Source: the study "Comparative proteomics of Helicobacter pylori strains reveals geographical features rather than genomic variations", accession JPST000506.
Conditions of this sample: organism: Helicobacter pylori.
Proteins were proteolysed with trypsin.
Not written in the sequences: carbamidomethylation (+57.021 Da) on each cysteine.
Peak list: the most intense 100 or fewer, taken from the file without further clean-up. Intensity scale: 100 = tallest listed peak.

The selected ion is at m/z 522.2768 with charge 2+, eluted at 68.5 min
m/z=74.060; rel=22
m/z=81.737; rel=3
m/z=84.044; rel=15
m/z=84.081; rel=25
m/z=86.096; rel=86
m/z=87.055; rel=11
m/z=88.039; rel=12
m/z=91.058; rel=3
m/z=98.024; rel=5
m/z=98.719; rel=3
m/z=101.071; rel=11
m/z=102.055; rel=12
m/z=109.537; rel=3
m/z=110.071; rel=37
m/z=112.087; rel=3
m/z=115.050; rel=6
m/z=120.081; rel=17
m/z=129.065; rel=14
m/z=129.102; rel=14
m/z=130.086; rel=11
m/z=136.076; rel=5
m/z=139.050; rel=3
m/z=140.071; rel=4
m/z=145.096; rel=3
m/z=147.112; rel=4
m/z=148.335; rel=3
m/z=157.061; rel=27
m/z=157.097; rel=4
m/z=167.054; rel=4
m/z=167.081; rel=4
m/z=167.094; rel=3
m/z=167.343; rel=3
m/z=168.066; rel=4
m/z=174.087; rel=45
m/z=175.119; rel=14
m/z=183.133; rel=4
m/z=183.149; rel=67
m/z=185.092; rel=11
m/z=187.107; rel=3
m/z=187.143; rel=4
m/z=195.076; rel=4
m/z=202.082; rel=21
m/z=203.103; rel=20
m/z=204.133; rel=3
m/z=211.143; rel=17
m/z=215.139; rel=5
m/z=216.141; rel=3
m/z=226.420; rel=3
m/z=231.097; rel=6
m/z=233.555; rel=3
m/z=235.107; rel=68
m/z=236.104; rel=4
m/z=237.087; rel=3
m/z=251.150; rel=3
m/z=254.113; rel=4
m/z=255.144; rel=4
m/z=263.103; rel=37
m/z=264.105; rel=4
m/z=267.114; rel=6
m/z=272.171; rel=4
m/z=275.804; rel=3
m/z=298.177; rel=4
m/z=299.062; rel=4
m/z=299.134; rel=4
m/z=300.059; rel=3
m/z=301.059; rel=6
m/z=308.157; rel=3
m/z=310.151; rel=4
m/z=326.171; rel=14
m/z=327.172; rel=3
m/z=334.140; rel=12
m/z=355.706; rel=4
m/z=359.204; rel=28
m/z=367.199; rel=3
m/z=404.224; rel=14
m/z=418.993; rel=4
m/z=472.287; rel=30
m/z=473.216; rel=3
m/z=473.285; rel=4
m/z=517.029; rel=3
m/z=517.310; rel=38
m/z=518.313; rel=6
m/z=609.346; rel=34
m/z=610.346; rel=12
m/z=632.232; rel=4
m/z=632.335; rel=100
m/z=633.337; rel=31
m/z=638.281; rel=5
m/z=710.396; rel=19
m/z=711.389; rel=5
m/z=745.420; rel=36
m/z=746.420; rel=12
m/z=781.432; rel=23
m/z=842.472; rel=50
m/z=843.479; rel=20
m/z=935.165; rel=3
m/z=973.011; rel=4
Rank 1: NSPIDIQTR
How sure: almost certain
Not ruled out: none close
PTMs: none; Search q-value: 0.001; Measured neutral mass: 1042.539 Da; Order not shown by the fragments: N1-S2, Q7-T8
Labelled peaks: 175.12 y1; 404.22 y3; 517.31 y4; 632.34 y5; 745.42 y6; 842.47 y7; 202.08 b2; 299.13 b3; 308.16 y5-NH3^2; 87.06 a1; 174.09 a2; 298.18 internal-SPI; 326.17 internal-PID; 74.06 imm(T); 84.04 imm(Q-NH3); 86.10 imm(L/I); 88.04 imm(D); 101.07 imm(Q); 112.09 imm(R-NH3); 327.17 internal-PID 13C; 518.31 y4 13C; 633.34 y5 13C; 746.42 y6 13C; 843.48 y7 13C
Further peaks fit a co-eluting peptide: DFATHLSPR [z=2] - 263.10 b2; 272.17 y2; 334.14 b3; 359.20 y3; 472.29 y4; 609.35 y5; 710.40 y6; 781.43 y7